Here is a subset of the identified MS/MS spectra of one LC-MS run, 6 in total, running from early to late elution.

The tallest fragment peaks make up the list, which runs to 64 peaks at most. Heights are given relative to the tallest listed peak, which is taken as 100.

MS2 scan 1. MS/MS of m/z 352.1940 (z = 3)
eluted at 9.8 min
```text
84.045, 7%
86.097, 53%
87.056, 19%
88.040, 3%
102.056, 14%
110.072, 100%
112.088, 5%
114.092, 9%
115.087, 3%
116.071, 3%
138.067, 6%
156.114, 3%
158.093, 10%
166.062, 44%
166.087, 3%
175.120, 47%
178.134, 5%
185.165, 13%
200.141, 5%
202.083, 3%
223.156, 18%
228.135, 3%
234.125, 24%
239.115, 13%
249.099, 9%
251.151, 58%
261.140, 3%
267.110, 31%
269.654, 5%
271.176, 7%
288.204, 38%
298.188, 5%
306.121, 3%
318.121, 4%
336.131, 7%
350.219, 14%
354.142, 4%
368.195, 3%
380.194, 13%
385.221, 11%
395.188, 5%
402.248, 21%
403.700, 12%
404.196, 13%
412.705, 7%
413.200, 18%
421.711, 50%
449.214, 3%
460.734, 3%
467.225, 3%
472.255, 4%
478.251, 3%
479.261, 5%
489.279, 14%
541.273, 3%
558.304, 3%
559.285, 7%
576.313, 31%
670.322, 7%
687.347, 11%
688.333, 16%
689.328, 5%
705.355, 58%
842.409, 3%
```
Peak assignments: 84.045 (imm(E-H2O)); 86.097 (imm(L/I)); 87.056 (imm(N)); 102.056 (imm(E)); 110.072 (imm(H)); 112.088 (imm(R-NH3)); 158.093 (y1-NH3); 175.120 (y1); 185.165 (a2); 200.141 (int. NL-CO); 202.083 (int. SN); 223.156 (int. IH-CO); 228.135 (int. NL); 239.115 (int. HE-CO); 249.099 (int. HE-H2O); 251.151 (int. IH); 267.110 (int. HE); 271.176 (y2-NH3); 288.204 (y2); 336.131 (int. HES-H2O); 350.219 (b3); 354.142 (int. HES); 380.194 (int. IHE); 385.221 (y3-NH3); 402.248 (y3); 412.705 (y7-H2O 2+); 413.200 (y7-NH3 2+); 421.711 (y7 2+); 467.225 (int. IHES); 472.255 (y4-NH3); 478.251 (y8 2+); 479.261 (b4); 489.279 (y4); 558.304 (y5-H2O); 559.285 (y5-NH3); 576.313 (y5); 687.347 (y6-H2O); 688.333 (y6-NH3); 705.355 (y6); 842.409 (y7)
Rank 1: VIHESSNLR
Match probability: 0.99
Precursor error: +3.3 ppm
Order not shown by the fragments: none

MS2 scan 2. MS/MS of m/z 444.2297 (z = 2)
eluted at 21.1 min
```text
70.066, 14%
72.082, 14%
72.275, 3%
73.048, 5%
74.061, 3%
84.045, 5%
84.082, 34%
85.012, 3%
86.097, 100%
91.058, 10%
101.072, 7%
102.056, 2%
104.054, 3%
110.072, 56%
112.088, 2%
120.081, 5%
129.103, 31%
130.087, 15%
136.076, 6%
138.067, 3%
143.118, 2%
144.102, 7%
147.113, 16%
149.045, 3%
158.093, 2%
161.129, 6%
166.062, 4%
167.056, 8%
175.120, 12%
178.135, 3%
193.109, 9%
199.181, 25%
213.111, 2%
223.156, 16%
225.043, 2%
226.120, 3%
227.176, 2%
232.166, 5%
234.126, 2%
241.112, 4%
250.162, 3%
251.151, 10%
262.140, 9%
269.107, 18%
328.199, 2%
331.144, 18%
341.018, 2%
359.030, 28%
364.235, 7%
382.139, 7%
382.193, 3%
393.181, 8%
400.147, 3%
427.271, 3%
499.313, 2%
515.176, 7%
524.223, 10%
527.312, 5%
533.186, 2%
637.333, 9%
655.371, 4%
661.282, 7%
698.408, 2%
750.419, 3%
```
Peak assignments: 84.082 (imm(K-NH3)); 86.097 (imm(L/I)); 104.054 (imm(M)); 110.072 (imm(H)); 129.103 (y1-H2O); 130.087 (y1-NH3); 147.113 (y1); 199.181 (a2); 223.156 (int. IH-CO); 227.176 (b2); 241.112 (int. HM-CO); 251.151 (int. IH); 262.140 (y2); 269.107 (int. HM); 331.144 (y5 2+); 364.235 (b3); 382.193 (int. IHM); 393.181 (y3); 400.147 (int. HMM); 515.176 (int. HMMD); 524.223 (y4); 661.282 (y5)
Rank 1: LIHMMDK
Match probability: 0.99
Precursor error: +4.9 ppm
Order not shown by the fragments: none

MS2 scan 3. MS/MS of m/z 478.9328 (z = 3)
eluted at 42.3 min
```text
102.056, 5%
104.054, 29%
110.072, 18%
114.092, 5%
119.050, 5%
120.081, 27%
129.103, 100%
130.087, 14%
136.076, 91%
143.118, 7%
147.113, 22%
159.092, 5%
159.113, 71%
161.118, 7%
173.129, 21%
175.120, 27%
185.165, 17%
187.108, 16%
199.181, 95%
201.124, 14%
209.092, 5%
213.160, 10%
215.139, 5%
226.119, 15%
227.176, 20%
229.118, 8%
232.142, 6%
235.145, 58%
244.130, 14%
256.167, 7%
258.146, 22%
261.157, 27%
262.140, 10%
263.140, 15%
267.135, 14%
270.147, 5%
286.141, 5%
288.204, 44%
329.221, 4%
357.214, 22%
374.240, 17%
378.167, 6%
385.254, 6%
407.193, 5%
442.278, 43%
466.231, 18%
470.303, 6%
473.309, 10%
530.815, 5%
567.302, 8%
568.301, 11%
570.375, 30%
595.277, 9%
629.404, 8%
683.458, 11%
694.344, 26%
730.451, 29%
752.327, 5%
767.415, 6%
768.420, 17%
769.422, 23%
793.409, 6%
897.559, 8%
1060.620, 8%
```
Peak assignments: 104.054 (imm(M)); 136.076 (imm(Y)); 175.120 (y1); 288.204 (y2); 378.167 (int. YDV); 385.254 (y3); 407.193 (int. DKY); 442.278 (y4); 530.815 (y9 2+); 570.375 (y5); 683.458 (y6); 752.327 (b6); 897.559 (y8); 1060.620 (y9)
Rank 1: MDKYDVIKGPLR
Match probability: 0.99
Precursor error: +4.5 ppm
Order not shown by the fragments: M1-K3, D5-V6
Apparently also in the isolation window: YVVEGFDK (2+, m/z 478.74): 147.113 (y1); 262.140 (y2); 263.140 (b2); 466.231 (y4); 595.277 (y5); 694.344 (y6); 793.409 (y7)

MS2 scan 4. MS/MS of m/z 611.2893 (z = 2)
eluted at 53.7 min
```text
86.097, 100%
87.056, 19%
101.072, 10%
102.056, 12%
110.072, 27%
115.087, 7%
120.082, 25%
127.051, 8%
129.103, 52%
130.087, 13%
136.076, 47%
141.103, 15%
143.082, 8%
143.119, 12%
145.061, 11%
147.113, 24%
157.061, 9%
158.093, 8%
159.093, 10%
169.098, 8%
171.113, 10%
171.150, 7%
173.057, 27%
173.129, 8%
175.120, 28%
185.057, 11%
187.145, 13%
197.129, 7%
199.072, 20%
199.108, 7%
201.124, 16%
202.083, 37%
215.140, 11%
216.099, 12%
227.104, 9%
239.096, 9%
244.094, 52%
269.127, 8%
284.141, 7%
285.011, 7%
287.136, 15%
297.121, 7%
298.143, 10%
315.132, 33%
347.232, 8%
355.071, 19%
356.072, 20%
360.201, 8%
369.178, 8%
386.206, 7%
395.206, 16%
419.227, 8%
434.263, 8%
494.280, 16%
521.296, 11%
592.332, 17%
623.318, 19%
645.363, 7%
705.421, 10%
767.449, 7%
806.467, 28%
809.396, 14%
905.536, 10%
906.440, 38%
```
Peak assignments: 87.056 (imm(N)); 102.056 (imm(E)); 136.076 (imm(Y)); 158.093 (y1-NH3); 159.093 (imm(W)); 175.120 (y1); 185.057 (b2-NH3); 202.083 (b2); 395.206 (y3); 494.280 (y4); 623.318 (y5); 809.396 (y6)
Rank 1: SNNPWEVGYR
Match probability: 0.99
Precursor error: +5.4 ppm
Order not shown by the fragments: S1-N2, N3-P4, G8-Y9

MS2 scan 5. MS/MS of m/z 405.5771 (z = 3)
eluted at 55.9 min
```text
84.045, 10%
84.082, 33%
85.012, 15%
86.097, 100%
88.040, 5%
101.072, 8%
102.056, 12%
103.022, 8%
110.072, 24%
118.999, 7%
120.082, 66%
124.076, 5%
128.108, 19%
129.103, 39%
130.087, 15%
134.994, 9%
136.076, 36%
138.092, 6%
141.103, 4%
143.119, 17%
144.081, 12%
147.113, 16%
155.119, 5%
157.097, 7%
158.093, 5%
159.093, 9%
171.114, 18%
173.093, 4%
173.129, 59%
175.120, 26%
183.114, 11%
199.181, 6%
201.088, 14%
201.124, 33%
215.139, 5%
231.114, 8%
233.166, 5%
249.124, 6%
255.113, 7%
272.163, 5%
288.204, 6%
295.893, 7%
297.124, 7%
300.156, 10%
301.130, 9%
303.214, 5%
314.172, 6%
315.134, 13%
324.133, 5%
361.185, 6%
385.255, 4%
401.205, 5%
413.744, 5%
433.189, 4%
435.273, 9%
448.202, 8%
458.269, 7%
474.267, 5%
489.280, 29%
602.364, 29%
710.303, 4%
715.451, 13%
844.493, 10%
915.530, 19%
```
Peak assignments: 84.045 (imm(E-H2O)); 84.082 (imm(K-NH3)); 86.097 (imm(L/I)); 102.056 (imm(E)); 129.103 (y1-H2O); 130.087 (y1-NH3); 147.113 (y1); 173.129 (a2); 183.114 (b2-H2O); 201.124 (b2); 272.163 (int. TVA); 300.156 (int. VAE); 303.214 (y2); 314.172 (int. AEI); 401.205 (int. TVAE); 413.744 (y7-H2O 2+); 458.269 (y8 2+); 489.280 (y4); 602.364 (y5); 715.451 (y6); 844.493 (y7); 915.530 (y8)
Rank 1: VTVAEILGERK
Match probability: 0.99
Precursor error: +5.3 ppm
Order not shown by the fragments: V1-T2, G8-E9

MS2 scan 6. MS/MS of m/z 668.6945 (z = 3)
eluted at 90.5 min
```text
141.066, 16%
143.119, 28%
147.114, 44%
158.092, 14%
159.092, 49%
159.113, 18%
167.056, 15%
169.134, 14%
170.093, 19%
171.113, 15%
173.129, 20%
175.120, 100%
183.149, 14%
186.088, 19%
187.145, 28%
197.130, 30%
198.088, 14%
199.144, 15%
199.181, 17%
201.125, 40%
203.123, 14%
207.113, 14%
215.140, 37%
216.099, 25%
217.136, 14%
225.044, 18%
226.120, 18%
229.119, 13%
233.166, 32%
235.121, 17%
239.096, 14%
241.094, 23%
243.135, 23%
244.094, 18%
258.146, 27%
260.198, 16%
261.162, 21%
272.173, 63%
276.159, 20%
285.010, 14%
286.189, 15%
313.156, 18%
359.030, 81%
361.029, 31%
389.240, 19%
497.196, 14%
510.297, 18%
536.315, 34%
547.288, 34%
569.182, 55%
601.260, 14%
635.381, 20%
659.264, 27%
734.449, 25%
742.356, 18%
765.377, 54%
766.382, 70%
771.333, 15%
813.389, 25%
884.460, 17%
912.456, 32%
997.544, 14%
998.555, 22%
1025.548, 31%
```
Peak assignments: 147.114 (y1); 197.130 (a2); 207.113 (b2-H2O); 260.198 (y2); 510.297 (y4); 998.555 (y8)
Rank 1: [Gln->pyro-Glu]-QLANYKPHAFLLDSYIK
Match probability: 0.90
Precursor error: +5.0 ppm
Order not shown by the fragments: Q1-A9, F10-D13, S14-Y15

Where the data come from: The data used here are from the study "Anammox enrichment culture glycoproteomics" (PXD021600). Species in the dataset: Candidatus Kuenenia stuttgartensis and Candidatus Brocadia sapporoensis. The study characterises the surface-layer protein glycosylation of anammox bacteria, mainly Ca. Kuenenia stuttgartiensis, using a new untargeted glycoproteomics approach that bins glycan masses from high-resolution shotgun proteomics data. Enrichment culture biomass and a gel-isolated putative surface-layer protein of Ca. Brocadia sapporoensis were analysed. Experimental condition: material: enrichment culture biomass. Proteolysis was carried out with trypsin. Instrument: Q Exactive; fragmentation: HCD.